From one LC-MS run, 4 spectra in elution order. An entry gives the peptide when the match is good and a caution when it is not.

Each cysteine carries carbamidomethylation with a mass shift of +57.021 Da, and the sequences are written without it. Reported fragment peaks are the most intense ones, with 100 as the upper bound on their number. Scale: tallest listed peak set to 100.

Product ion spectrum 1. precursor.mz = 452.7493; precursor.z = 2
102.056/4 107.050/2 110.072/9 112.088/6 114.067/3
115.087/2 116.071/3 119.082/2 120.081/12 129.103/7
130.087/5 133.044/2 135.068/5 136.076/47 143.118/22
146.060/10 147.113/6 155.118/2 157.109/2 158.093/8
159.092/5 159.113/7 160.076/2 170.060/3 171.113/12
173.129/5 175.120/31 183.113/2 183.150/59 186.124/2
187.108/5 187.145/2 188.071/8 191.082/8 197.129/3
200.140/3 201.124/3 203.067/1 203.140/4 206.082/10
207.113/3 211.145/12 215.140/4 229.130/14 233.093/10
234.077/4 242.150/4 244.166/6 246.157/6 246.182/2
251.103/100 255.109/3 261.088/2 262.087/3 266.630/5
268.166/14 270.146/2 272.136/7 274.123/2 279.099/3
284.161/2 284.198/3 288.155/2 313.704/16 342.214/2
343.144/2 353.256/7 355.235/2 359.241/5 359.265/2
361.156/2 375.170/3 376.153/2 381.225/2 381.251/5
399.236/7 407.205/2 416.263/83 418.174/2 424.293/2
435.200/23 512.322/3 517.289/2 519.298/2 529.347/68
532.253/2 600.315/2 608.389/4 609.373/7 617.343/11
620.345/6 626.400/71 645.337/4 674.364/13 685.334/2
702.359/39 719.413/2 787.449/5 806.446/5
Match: DYPLGLAR
Estimated confidence: confident, 99%
Other possibilities: none close
Molecular formula: C41H65N11O12
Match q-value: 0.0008
Fragment matches:
112.088	Imm-R-NH3
136.076	Imm-Y
143.118	internal-LG-CO
157.109	y1-H2O
158.093	y1-NH3
171.113	internal-LG
175.120	y1
183.150	internal-PL-CO
211.145	internal-PL
229.130	y2-NH3
242.150	internal-GLA
246.157	y2
251.103	a2
261.088	b2-H2O
268.166	internal-PLG
279.099	b2
284.198	internal-LGL
313.704	y6(2+)
342.214	y3-NH3
355.235	internal-LGLA
359.241	y3
376.153	b3
381.251	internal-PLGL
399.236	y4-NH3
416.263	y4
512.322	y5-NH3
529.347	y5
609.373	y6-NH3
626.400	y6

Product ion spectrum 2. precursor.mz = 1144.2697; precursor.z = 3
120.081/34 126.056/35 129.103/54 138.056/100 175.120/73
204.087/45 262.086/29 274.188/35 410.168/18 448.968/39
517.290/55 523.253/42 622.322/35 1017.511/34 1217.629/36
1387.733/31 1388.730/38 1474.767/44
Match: no reliable match

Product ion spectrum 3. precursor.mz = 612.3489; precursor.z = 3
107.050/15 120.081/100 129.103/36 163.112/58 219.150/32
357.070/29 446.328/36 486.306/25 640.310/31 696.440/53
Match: (-17.03)-QPFVQGLAPFAPITLPR
Estimated confidence: tentative, 60%
Other possibilities: none close
Fragment matches:
120.081	Imm-F
486.306	y4
640.310	b6
696.440	y6

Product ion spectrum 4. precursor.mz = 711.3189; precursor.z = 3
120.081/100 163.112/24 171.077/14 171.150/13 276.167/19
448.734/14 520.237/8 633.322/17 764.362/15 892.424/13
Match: DMENLEDVFFQMLDETR
Estimated confidence: fairly confident, 90%
Other possibilities: none close
Molecular formula: C91H138N22O33S2
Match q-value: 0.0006
Fragment matches:
120.081	Imm-F
276.167	y2
520.237	y4
633.322	y5
764.362	y6
892.424	y7

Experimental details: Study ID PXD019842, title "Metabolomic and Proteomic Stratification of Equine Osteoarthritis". Material from Equus caballus was analysed. Synovial fluid treated with hyaluronidase and filtered; native or ProteoMiner-depleted; trypsin (plus Lys-C for depleted) digestion; nanoLC Q Exactive, 60, 90 or 120 min gradients. Sample details: material: synovial fluid; extract: native (no depletion). Protease used: trypsin. Instrument for these spectra: Q Exactive.